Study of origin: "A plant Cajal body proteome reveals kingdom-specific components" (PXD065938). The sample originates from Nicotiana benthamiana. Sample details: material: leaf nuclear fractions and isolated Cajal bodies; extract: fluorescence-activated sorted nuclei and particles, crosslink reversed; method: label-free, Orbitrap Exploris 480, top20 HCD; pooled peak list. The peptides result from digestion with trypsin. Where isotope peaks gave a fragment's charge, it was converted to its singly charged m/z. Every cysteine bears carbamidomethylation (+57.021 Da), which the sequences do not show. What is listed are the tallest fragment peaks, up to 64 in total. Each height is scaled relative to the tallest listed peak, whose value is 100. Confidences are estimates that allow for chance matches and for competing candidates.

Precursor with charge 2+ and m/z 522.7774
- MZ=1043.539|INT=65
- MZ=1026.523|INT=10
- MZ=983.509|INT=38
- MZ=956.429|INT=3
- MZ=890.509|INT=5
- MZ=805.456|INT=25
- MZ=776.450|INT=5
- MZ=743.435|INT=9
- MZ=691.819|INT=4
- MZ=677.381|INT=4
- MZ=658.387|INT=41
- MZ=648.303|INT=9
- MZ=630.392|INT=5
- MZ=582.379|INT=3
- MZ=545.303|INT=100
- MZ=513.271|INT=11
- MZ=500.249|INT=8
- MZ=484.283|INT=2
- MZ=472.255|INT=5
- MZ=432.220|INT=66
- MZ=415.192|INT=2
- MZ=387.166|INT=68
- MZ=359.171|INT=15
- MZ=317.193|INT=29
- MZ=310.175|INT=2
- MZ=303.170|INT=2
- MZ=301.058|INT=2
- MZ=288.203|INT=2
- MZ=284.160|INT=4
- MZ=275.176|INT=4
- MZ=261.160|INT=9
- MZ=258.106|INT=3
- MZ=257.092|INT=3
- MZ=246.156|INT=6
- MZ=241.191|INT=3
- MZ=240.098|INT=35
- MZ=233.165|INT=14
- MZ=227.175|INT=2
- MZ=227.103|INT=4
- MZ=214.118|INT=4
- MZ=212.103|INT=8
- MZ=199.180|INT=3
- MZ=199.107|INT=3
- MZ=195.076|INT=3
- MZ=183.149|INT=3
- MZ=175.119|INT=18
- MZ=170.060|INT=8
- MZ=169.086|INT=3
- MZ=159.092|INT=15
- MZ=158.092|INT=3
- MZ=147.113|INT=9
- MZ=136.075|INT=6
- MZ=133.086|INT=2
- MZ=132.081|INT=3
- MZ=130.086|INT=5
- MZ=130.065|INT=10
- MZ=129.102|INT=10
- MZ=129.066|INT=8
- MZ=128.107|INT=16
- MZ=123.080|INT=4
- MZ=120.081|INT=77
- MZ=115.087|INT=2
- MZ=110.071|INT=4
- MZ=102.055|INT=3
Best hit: (-17.03)-QQFLLDAAR [very strong, 99%]
Error: +0.2 ppm
Explained intensity: 63%
Backbone bonds with an ion: 7 of 8
Matched peaks: imm F 120.08, y1-NH3 158.09, y1 175.12, int(LL-CO) 199.18, a2 212.10, int(LL) 227.18, int(FL-CO) 233.17, b2 240.10, y2 246.16, int(DAA) 258.11, int(FL) 261.16, y3 317.19, a3 359.17, b3 387.17, y4-NH3 415.19, y4 432.22, a4 472.26, b4 500.25, y5 545.30, y6 658.39, y7 805.46